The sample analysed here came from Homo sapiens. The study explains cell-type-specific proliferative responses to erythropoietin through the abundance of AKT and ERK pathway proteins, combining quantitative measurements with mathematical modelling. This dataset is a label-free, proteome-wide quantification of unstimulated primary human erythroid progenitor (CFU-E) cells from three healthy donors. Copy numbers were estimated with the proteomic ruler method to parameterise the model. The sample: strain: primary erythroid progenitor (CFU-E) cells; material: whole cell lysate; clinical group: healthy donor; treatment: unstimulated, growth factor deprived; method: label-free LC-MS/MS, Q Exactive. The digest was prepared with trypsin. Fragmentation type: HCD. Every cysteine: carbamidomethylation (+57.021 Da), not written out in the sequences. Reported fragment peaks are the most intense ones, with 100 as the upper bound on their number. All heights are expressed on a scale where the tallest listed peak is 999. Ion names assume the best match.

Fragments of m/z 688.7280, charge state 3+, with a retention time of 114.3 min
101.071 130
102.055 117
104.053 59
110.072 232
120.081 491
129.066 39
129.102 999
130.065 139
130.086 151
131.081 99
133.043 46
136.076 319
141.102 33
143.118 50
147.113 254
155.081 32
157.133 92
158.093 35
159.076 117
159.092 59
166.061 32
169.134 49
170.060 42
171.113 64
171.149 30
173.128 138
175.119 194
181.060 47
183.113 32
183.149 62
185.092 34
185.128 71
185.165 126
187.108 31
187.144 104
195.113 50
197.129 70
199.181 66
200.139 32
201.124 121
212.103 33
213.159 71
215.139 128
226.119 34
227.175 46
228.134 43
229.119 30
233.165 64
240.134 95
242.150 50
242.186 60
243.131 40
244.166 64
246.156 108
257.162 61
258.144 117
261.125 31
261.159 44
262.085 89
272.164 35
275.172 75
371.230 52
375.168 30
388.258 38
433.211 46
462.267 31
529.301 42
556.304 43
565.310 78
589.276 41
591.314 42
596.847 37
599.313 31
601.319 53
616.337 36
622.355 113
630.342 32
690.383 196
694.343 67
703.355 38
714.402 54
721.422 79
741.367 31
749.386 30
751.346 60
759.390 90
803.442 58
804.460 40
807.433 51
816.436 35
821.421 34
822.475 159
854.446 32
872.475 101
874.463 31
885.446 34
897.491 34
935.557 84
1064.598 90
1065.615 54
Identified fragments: y1-H2O 129.102, Imm-F 120.081, y1 147.113, y7 822.475, y1-NH3 130.086, Imm-Q 101.071, y2-NH3 258.144, b2 159.076, Imm-E 102.055, y5 622.355, b8 872.475, a2 131.081, b7 759.390, y9 1064.598, y8 935.557, y6 721.422, b10++ 565.310, y2 275.172, a3 244.166, y2-H2O 257.162, y3-NH3 371.230, b10-H2O++ 556.304, b5 529.301, y7-H2O 804.460, y3 388.258, y10++ 596.847, b3 272.164, b6 630.342
Peptide: SALKETEIKEITVSFLQK
Chance of being right: 99%
Chemical formula: C93H158N22O30
Monoisotopic mass: 2063.1514 Da
Mass error: +5.2 ppm
Bonds covered: 14 of 17
Protein's organism: Homo sapiens